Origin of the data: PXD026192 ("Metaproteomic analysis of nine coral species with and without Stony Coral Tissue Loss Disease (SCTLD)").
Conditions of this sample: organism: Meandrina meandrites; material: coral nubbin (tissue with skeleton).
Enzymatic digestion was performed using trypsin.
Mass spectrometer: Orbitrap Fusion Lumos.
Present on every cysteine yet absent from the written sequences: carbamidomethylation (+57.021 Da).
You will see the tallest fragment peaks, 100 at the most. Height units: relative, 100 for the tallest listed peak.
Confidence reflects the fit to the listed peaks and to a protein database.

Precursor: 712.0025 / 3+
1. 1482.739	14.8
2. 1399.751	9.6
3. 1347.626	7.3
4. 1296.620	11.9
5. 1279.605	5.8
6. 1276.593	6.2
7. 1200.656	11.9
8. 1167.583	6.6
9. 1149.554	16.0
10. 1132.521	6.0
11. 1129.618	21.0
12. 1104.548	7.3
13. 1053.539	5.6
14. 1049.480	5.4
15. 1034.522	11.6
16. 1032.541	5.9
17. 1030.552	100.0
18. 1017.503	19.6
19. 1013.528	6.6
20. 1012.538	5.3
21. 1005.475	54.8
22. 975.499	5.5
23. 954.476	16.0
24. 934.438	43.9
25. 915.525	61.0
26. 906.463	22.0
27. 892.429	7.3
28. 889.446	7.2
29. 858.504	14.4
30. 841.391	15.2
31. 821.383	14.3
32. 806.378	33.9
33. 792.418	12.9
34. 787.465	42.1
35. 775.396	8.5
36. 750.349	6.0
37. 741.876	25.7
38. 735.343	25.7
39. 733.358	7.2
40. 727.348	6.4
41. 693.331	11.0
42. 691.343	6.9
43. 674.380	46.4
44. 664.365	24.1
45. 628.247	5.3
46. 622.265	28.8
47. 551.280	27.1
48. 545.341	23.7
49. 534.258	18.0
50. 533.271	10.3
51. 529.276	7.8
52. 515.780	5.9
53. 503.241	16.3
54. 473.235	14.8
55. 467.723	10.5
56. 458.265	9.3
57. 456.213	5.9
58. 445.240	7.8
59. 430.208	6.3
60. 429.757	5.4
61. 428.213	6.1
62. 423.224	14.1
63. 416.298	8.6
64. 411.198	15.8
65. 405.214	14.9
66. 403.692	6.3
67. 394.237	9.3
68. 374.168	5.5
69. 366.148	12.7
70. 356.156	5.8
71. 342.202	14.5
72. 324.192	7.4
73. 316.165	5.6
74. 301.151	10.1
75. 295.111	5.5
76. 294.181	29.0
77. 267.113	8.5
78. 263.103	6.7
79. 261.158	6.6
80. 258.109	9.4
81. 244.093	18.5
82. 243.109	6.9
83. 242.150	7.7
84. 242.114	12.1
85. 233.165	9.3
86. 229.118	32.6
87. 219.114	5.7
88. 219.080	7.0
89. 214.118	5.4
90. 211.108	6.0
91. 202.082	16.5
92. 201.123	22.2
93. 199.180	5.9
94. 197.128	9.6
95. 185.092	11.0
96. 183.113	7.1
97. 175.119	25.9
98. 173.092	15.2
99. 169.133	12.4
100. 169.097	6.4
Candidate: ATSNVFAM[+15.9949]FDQNQIQEFK (confident, 99%)
Molecular formula: C94H140N24O31S
Calculated mass: 2132.9837 Da
Precursor mass error: +0.9 ppm
Explained intensity: 24%
Bonds covered: 13 of 17
Annotated peaks:
* 294.181 = y2
* 423.224 = y3
* 551.280 = y4
* 664.365 = y5
* 792.418 = y6
* 906.463 = y7
* 1034.522 = y8
* 1149.554 = y9
* 1296.620 = y10
* 173.092 = b2
* 374.168 = b4
* 473.235 = b5
* 691.343 = b7
* 405.214 = y3-H2O
* 533.271 = y4-H2O
* 534.258 = y4-NH3
* 775.396 = y6-NH3
* 889.446 = y7-NH3
* 1017.503 = y8-NH3
* 1132.521 = y9-NH3
* 1279.605 = y10-NH3
* 242.114 = b3-H2O
* 356.156 = b4-H2O
* 456.213 = b5-NH3
* 445.240 = a5
* 301.151 = internal SNV
* 366.148 = internal FAM[+15.9949]